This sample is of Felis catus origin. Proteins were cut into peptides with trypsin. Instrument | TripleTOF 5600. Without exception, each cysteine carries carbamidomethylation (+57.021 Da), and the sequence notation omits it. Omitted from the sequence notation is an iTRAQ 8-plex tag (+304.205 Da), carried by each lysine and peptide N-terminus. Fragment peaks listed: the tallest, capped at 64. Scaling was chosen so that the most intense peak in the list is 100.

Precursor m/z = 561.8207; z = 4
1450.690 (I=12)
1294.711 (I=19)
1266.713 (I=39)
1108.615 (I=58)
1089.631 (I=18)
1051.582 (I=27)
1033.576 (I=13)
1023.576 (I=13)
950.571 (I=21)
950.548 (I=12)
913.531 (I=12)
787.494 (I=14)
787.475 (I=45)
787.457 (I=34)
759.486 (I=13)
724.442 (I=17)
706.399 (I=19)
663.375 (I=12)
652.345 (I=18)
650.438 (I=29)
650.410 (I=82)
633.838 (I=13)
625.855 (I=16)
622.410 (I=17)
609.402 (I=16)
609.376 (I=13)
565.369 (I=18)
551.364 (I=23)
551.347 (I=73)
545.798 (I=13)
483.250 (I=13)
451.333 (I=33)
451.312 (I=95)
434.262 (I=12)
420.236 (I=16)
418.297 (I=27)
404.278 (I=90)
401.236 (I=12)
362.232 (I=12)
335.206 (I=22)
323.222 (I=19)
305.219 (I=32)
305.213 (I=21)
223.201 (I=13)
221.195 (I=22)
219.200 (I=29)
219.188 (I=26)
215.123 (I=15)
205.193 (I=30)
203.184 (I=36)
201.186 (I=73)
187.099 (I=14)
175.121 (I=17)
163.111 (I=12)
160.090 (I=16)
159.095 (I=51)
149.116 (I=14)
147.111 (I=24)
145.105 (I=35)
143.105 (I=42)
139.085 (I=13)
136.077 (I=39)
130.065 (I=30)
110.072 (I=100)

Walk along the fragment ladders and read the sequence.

The neutral mass calculated from the precursor m/z 561.8207 and charge 4+ is 2243.254 Da.

Reading the y ions from the C-terminus, with water plus a proton (19.018) as the start:
y1 451.312: +432.294 = K(+304.21)
y3 609.376: +158.064 = perhaps A + S, or G + T (order unknown)
y(n) 950.571: +341.195 = a gap, left open
Mass difference, last y ion to MH+: 1293.69 = a gap, left open

The b series goes from the N-terminus, and its starting value is a proton (1.007):
b1 404.278: +403.271 = V with the terminal +304.21
b2 551.347: +147.069 = F
b3 650.410: +99.063 = V
b4 787.475: +137.065 = H
b5 950.548: +163.073 = Y
b6 1051.582: +101.034 = T
b7 1108.615: +57.033 = G
b8 1294.711: +186.096 = W

The steps fix VFVHYTGW[341.195][158.064]K, where a mass stands for residues that they leave open.

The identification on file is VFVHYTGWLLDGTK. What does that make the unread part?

Gap 341.195 -> LLD (341.195)
Gap 158.064 -> GT (158.069)
Peptide mass: 2243.256 Da (calculated).

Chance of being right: 0.99
Explained peaks:
110.07 immonium H
136.08 immonium Y
305.21 cleaved tag
404.28 b1
451.31 y1
545.80 b7-H2O 2+
551.35 b2
609.38 y3
622.41 a3
650.41 b3
706.40 y4-H2O
787.48 b4
950.55 b5
950.57 y6
1033.58 b6-H2O
1051.58 b6
1108.62 b7
1294.71 b8